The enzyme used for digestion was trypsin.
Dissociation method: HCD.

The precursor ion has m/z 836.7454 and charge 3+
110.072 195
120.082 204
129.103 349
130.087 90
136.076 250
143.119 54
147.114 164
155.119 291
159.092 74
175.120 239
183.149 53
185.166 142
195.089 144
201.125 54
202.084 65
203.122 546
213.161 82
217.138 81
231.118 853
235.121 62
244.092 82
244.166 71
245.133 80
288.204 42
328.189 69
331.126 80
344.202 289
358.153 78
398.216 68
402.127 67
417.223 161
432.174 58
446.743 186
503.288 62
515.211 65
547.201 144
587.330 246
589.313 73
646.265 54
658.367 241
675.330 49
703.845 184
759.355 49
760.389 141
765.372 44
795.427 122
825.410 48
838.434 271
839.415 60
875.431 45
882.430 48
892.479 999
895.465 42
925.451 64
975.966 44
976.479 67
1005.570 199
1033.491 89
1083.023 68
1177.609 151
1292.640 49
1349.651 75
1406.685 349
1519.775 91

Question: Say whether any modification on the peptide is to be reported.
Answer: No, none.

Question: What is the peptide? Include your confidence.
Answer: {"VMIVDTSNEIGGDGDIPHAGIGNAR": "confident, 99%"}

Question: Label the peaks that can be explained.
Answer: 110.072 -> imm. H; 175.120 -> y1; 185.166 -> IV-CO internal; 202.084 -> SN internal; 203.122 -> a2; 213.161 -> IV internal; 217.138 -> MI-CO internal; 231.118 -> b2; 235.121 -> PH internal; 245.133 -> MI internal; 328.189 -> IVD internal; 331.126 -> SNE internal; 344.202 -> b3; 398.216 -> y8++; 417.223 -> y4; 432.174 -> TSNE internal; 446.743 -> y9++; 503.288 -> y10++; 587.330 -> y6; 589.313 -> y12++; 658.367 -> y7; 675.330 -> y14++; 703.845 -> y15++; 760.389 -> y16++; 795.427 -> y8; 892.479 -> y9; 925.451 -> y19++; 975.966 -> y20++; 1005.570 -> y10; 1033.491 -> y21++; 1083.023 -> y22++; 1177.609 -> y12; 1292.640 -> y13; 1349.651 -> y14; 1406.685 -> y15; 1519.775 -> y16

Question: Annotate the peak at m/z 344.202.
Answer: m/z 344.202 is due to b3, that is, the first 3 residues (VMI), charge 1+.

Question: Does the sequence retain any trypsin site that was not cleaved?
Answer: No, none.

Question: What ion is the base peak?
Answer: It is y9 at m/z 892.479: the last 9 residues (PHAGIGNAR), charge 1+.

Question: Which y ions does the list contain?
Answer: y1, y4, y6, y7, y8, y9, y10, y12, y13, y14, y15, y16, y19, y20, y21 and y22.